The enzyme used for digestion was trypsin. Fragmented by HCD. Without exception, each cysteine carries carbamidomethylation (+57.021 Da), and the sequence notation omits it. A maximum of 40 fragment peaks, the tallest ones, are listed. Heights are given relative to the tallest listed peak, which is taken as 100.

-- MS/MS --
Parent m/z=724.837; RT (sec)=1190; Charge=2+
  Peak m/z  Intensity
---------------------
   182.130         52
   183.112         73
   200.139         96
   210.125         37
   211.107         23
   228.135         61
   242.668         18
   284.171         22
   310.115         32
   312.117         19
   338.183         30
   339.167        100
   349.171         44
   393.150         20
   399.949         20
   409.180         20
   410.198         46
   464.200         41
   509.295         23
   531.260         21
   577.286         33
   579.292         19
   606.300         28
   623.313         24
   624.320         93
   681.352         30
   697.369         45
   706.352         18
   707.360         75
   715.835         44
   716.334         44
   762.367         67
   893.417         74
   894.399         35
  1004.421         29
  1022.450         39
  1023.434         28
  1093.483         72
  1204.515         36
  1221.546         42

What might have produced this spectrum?
QVQAEMGQIDSDK (confidence 99%)

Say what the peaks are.
349.171: y3, 464.200: y4, 577.286: y5, 762.367: y7, 893.417: y8, 1022.450: y9, 1093.483: y10, 1221.546: y11, 228.135: b2, 1204.515: y11-NH3, 210.125: b2-H2O, 211.107: b2-NH3, 338.183: b3-H2O, 339.167: b3-NH3, 200.139: a2, 715.835: precursor-H2O++, 716.334: precursor-NH3++

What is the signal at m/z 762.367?
m/z 762.367 corresponds to y7, i.e. the last 7 residues (GQIDSDK), charge 1+.

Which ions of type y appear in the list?
y3, y4, y5, y7, y8, y9, y10 and y11.